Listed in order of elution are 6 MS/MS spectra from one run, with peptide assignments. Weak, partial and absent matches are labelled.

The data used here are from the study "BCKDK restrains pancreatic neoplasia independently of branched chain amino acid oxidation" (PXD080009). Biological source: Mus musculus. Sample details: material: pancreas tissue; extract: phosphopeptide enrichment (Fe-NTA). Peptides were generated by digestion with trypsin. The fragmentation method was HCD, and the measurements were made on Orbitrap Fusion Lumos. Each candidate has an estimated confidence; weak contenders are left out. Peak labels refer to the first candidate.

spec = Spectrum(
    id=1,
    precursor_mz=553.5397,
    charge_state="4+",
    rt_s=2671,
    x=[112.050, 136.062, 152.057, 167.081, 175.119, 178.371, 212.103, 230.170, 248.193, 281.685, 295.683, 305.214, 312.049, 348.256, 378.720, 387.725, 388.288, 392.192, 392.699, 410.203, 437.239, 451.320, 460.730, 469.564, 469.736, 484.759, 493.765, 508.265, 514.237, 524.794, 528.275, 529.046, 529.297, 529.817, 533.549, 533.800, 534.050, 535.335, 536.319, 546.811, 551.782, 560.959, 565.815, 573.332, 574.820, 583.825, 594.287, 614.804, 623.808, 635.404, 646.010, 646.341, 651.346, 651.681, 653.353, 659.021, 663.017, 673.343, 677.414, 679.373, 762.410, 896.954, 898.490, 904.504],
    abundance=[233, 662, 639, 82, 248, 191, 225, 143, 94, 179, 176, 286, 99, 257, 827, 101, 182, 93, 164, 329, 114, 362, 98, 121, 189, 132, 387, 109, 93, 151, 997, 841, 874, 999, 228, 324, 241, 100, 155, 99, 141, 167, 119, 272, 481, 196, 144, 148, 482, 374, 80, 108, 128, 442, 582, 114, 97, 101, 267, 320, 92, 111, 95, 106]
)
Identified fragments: 295.683 b2^2, 305.214 tag ion, 378.720 b4-H2O^2, 387.725 b4^2, 451.320 y1, 469.564 b9^3, 484.759 b6-H2O^2, 493.765 b6^2, 528.275 b7-H3PO4^2, 529.046 parent-H3PO4^4, 529.297 parent-H3PO4^4 iso1, 529.817 y6^2, 573.332 b2-NH3, 677.414 y3, 762.410 y11-H3PO4^2
Possible peptides:
1. (+304.21)-REPSPDS(+79.97)PRQPEK(+304.21) [65%]
2. (+304.21)-REPS(+79.97)PDSPRQPEK(+304.21) [30%]
Precursor neutral mass: 2210.130 Da

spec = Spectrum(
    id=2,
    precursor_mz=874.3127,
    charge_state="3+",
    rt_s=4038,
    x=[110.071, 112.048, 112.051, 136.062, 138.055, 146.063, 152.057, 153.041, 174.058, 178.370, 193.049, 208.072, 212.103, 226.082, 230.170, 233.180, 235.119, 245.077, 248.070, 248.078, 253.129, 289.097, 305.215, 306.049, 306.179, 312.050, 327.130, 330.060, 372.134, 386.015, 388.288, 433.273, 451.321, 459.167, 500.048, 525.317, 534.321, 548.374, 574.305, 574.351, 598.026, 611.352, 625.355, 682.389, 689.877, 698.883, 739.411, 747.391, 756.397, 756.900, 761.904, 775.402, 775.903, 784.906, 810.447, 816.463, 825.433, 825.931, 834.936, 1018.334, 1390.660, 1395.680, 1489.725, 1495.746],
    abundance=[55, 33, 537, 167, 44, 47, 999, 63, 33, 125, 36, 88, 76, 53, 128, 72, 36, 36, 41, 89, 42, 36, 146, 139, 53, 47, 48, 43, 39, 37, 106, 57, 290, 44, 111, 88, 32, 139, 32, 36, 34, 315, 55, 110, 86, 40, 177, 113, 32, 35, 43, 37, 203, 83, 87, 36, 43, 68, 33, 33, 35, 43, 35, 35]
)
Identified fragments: 146.063 a1, 174.058 b1, 305.215 tag ion, 306.179 y2^2, 451.321 y1, 611.352 y2, 682.389 y3, 739.411 y4, 810.447 y5
Possible peptides:
1. (+42.01)-MDPNC(+57.02)SC(+57.02)ASDGSC(+57.02)S(+79.97)C(+57.02)AGAC(+57.02)K(+304.21) [45%]
2. (+42.01)-MDPNC(+57.02)SC(+57.02)ASDGS(+79.97)C(+57.02)SC(+57.02)AGAC(+57.02)K(+304.21) [25%]
3. (+42.01)-MDPNC(+57.02)SC(+57.02)AS(+79.97)DGSC(+57.02)SC(+57.02)AGAC(+57.02)K(+304.21) [10%]
4. (+42.01)-MDPNC(+57.02)S(+79.97)C(+57.02)ASDGSC(+57.02)SC(+57.02)AGAC(+57.02)K(+304.21) [10%]
Precursor neutral mass: 2619.916 Da

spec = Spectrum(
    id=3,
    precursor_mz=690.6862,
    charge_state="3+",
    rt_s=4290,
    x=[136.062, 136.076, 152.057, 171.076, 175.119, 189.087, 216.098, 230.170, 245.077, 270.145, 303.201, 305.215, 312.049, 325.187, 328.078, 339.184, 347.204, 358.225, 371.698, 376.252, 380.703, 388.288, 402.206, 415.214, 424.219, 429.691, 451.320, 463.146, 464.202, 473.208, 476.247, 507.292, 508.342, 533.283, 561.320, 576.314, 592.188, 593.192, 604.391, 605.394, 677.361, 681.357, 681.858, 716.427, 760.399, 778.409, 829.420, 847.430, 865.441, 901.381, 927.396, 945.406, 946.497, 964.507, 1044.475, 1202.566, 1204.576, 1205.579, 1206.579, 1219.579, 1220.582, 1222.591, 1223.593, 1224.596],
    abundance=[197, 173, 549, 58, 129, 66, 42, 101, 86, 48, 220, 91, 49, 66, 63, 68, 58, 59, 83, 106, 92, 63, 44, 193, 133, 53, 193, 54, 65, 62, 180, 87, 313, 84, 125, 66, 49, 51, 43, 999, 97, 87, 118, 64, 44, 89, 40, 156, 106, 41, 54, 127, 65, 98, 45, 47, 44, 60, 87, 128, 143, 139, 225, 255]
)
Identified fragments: 303.201 y3^2, 305.215 tag ion, 376.252 b1, 451.320 y1, 507.292 b2, 508.342 y2, 576.314 b3-H3PO4, 605.394 y3, 677.361 b4-H3PO4, 716.427 y4-NH3, 778.409 b5-H3PO4, 865.441 b6-H3PO4, 945.406 b6-H2O, 964.507 b7-H3PO4, 1044.475 b7-H2O
Possible peptides:
1. (+304.21)-AMS(+79.97)TTSVTSSQPGK(+304.21) [85%]
2. (+304.21)-AMST(+79.97)TSVTSSQPGK(+304.21) [10%]
Modified residues: a TMTpro tag on the N-terminus, phosphorylation on S3 and a TMTpro tag on K14; Precursor error: +0.3 ppm; Cleavages seen: 5 of 13; Precursor neutral mass: 2069.037 Da

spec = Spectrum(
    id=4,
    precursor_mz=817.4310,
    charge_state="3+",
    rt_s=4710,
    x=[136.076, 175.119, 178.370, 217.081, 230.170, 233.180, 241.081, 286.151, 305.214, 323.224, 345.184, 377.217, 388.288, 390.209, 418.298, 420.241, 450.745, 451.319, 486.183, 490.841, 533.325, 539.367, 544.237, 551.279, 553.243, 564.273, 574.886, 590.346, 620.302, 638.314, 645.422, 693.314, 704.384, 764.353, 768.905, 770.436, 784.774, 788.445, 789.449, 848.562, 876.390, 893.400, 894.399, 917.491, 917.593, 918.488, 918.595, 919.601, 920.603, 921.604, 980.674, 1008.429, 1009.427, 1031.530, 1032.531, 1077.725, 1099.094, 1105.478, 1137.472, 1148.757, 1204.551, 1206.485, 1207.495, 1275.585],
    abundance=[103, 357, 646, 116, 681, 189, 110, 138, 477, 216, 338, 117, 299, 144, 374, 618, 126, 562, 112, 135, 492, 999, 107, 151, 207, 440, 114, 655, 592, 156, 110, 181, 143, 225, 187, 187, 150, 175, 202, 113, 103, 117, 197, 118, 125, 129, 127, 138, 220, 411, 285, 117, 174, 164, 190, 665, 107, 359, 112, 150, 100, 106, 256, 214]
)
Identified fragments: 305.214 tag ion, 420.241 b1, 451.319 y1, 490.841 y3^2, 539.367 y4^2, 551.279 b2, 574.886 y5^2, 620.302 b3-H2O, 638.314 b3, 784.774 parent-H3PO4^3, 980.674 y3, 1077.725 y4, 1105.478 b8-H3PO4, 1148.757 y5, 1204.551 b9-H3PO4, 1275.585 b10-H3PO4
Possible peptides:
1. (+304.21)-DMSPS(+79.97)EGDVAPPK(+304.21)K(+304.21) [60%]
2. (+304.21)-DMS(+79.97)PSEGDVAPPK(+304.21)K(+304.21) [40%]
Precursor neutral mass: 2449.271 Da

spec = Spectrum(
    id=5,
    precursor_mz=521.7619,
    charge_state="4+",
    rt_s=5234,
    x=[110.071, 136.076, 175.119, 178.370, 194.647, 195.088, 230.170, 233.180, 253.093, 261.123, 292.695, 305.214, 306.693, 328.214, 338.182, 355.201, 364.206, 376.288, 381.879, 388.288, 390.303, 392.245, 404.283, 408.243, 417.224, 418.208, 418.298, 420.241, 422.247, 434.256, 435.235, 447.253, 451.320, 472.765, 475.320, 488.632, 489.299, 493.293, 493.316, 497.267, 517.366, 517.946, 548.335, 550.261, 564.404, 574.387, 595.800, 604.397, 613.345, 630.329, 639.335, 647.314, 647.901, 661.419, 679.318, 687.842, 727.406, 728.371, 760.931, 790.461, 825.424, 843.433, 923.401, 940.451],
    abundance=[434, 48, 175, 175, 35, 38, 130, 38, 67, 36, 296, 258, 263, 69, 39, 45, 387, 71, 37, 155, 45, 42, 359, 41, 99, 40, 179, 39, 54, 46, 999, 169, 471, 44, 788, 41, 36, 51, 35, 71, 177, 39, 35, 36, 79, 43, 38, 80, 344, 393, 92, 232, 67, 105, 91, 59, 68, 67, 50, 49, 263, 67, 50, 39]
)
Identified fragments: 110.071 immonium H, 136.076 immonium Y, 175.119 y1, 195.088 int. GH, 253.093 int. HD, 261.123 int. PY, 305.214 tag ion, 306.693 b3^2, 338.182 y2, 355.201 b4-H2O^2, 364.206 b4^2, 381.879 b7^3, 390.303 a1, 417.224 y3-H2O, 418.208 y3-NH3, 418.298 b1, 435.235 y3, 475.320 b2, 497.267 parent-H3PO4^4, 550.261 y4, 630.329 y10-H3PO4^2, 647.314 y5, 679.318 y10^2, 687.842 y11-H3PO4^2, 727.406 b4, 843.433 y7-H3PO4, 923.401 y7-H2O
Possible peptides:
1. (+304.21)-LGHDPYRLT(+79.97)PDPYR [99%]
Modified residues: a TMTpro tag on the N-terminus and phosphorylation on T9; Precursor error: -1.3 ppm; Cleavages seen: 10 of 13; Precursor neutral mass: 2083.018 Da

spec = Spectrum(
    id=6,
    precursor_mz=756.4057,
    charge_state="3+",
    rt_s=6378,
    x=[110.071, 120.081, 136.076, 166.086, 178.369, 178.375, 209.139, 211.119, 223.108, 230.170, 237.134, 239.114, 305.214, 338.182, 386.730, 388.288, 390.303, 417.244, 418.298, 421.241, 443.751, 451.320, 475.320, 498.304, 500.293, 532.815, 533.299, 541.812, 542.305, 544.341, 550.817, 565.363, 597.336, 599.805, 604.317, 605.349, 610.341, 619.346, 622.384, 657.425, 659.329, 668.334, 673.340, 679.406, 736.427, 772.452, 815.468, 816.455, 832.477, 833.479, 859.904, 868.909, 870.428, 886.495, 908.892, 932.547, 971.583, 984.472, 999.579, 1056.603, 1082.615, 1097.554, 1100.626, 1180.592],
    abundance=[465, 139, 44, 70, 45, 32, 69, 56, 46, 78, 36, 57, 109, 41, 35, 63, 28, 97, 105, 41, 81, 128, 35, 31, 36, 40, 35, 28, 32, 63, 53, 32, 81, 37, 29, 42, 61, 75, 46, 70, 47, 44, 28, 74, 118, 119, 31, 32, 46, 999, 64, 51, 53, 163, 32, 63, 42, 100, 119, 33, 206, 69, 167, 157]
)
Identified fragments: 110.071 immonium H, 209.139 int. HV-CO, 211.119 int. TH-CO, 237.134 int. HV, 239.114 int. TH, 305.214 tag ion, 338.182 int. THV, 390.303 a1, 417.244 y6^2, 418.298 b1, 451.320 y1, 475.320 b2, 544.341 b3-H3PO4, 565.363 y2, 619.346 b9-H3PO4^2, 622.384 y3, 657.425 b4-H3PO4, 659.329 b9-H2O^2, 668.334 b9^2, 679.406 y4, 736.427 y5, 772.452 b5-H3PO4, 816.455 y6-NH3, 833.479 y6, 870.428 b5, 886.495 b6-H3PO4, 932.547 y7, 984.472 b6, 999.579 b7-H3PO4, 1097.554 b7, 1100.626 b8-H3PO4, 1180.592 b8-H2O
Possible peptides:
1. (+304.21)-IGS(+79.97)LDNITHVPGGGNK(+304.21) [99%]
Modified residues: a TMTpro tag on the N-terminus, phosphorylation on S3 and a TMTpro tag on K16; Precursor error: -0.7 ppm; Cleavages seen: 12 of 15; Precursor neutral mass: 2266.195 Da